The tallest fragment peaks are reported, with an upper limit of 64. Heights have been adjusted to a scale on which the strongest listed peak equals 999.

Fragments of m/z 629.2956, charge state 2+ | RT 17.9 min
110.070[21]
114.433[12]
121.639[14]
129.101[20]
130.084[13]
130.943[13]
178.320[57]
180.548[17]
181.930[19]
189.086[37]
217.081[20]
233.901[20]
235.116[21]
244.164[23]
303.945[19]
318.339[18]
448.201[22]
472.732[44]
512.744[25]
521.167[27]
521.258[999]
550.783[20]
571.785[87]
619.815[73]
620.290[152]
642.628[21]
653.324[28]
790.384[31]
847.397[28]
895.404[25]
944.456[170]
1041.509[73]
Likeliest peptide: DTPPGHGSSFQK
Certainty: 0.99
PTMs: none
Formula: C54H80N16O19
Error: -1.5 ppm
Matched intensity: 81%
Backbone bonds with an ion: 6 of 11
Specificity: one end was not made by the enzyme
Explained peaks: 110.07 Imm-H, 129.10 y1-H2O, 130.08 y1-NH3, 189.09 a2, 217.08 b2, 472.73 y9^2, 512.74 y10-NH3^2, 521.26 y10^2, 571.79 y11^2, 620.29 prec-H2O^2, 653.32 y6, 790.38 y7, 847.40 y8, 944.46 y9, 1041.51 y10

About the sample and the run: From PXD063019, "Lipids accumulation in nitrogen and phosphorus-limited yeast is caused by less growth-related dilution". Species in the dataset: Yarrowia lipolytica and Rhodotorula toruloides. Conditions of this sample: strain: IFO0880; material: cells; method: label-free data-dependent acquisition, Orbitrap Fusion Lumos. Protease used: trypsin. How were the ions fragmented? By HCD.